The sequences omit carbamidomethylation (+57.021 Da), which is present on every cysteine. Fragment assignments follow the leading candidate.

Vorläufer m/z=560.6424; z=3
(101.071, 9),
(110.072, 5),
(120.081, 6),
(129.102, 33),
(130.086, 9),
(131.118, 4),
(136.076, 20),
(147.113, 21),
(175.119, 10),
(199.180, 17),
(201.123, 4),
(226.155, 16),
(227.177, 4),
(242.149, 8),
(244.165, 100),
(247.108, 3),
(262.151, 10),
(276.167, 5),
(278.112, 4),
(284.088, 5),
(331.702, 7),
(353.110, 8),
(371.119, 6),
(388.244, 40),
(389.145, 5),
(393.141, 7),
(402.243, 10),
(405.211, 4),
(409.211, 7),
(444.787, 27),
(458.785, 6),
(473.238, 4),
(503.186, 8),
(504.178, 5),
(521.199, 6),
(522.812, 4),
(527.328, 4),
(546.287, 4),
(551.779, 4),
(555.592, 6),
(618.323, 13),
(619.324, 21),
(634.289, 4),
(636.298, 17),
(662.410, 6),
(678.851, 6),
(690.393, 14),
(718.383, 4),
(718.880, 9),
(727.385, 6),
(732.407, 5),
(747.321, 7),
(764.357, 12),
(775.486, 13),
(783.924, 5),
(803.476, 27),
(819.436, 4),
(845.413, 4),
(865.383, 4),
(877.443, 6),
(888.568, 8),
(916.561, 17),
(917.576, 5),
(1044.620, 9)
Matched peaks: 147.11 (y1), 244.17 (y2), 473.24 (y4), 636.30 (y5), 764.36 (y6), 877.44 (y7), 783.92 (y12++), 527.33 (b4), 690.39 (b5), 803.48 (b6), 402.24 (b6++), 916.56 (b7), 458.79 (b7++), 1044.62 (b8), 522.81 (b8++), 718.88 (b11++), 129.10 (y1-H2O), 130.09 (y1-NH3), 226.16 (y2-H2O), 775.49 (a6), 888.57 (a7), 199.18 (internal LL-CO), 227.18 (internal LL), 242.15 (internal LQ), 278.11 (internal YN), 393.14 (internal YND), 405.21 (internal LQY), 521.20 (internal QYND), 101.07 (Imm-Q), 136.08 (Imm-Y)
Putative peptide: LKREYLLQYNDPK
Reliability: 0.99
Next best: n/a
Modifications: none
Formula: C77H122N20O22
Calculated mass: 1678.9043 Da
Precursor mass error: +0.7 ppm
Bond coverage: 9 of 12
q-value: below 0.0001
From protein: NADH dehydrogenase [ubiquinone] 1 beta subcomplex subunit 4 (Ndufb4, Q9CQC7)
Location: 43-55
Organism: Mus musculus
Observed mass: 1678.905 Da
Order taken from the database: K2-E4, N10-D11

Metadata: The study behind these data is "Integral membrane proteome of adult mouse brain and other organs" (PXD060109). The specimen is from Mus musculus. Sample conditions: genotype: wild type; material: heart; extract: integral membrane fraction (carbonate-extracted); time: adult. The peptides result from digestion with trypsin.